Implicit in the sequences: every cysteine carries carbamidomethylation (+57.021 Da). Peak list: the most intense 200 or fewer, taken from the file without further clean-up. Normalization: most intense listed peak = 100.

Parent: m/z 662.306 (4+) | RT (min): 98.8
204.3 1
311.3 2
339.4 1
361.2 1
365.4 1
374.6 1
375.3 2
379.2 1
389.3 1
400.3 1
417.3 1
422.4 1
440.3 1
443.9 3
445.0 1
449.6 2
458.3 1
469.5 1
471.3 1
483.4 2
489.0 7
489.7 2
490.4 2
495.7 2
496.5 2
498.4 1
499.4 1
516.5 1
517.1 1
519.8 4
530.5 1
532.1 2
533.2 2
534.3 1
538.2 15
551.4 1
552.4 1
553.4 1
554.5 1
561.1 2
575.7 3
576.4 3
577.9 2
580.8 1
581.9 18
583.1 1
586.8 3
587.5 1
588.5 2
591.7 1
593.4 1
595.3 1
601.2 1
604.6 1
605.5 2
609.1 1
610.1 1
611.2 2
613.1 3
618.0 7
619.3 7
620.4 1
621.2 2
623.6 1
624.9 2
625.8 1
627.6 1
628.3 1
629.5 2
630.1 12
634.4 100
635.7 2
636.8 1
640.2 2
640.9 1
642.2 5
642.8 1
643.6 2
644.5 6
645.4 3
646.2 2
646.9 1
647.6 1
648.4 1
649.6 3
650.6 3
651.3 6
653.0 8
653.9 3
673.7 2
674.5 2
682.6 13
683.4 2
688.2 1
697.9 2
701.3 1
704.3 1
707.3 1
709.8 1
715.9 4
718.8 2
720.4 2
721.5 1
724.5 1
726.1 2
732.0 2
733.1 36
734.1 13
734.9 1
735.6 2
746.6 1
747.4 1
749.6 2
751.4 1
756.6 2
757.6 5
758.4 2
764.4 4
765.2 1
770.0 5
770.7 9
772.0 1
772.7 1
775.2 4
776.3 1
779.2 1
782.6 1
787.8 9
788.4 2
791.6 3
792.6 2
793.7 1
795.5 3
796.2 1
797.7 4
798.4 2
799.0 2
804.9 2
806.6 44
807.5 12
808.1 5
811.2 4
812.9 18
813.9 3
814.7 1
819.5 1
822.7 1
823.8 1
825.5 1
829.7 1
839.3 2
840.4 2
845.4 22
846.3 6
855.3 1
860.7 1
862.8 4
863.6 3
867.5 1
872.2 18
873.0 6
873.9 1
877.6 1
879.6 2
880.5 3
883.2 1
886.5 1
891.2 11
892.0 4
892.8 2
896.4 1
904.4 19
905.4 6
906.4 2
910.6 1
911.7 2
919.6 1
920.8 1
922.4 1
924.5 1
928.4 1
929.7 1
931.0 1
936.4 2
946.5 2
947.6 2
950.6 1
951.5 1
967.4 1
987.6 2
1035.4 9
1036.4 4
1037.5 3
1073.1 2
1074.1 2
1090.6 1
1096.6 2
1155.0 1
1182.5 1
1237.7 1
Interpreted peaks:
621.2: y(5)
682.6: y(11)^2+
733.1: y(12)^2+
806.6: y(13)^2+
538.2: y(13)^3+
872.2: y(14)^2+
581.9: y(14)^3+
936.4: y(15)^2+
812.9: y(21)^3+
845.4: y(22)^3+
904.4: b(9)
1035.4: b(10)
787.8: y(20)-18^3+
905.4: b(9) M+1
1036.4: b(10) M+1
Suggested sequence: IPGAYGDTEMFTEEDIKKMDAER [0.99]
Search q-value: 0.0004 | Measured neutral mass: 2645.195 Da | Residues the ladder does not order: G3-T8, E13-K18, M19-R23

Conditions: Sample organism: Magallana gigas. Conditions of this sample: material: gill mitochondria; extract: phosphoprotein-enriched mitochondrial proteins. Digestion was done with trypsin. The method of fragmentation was CID. Fragment masses are of low resolution, good to about 0.5 m/z.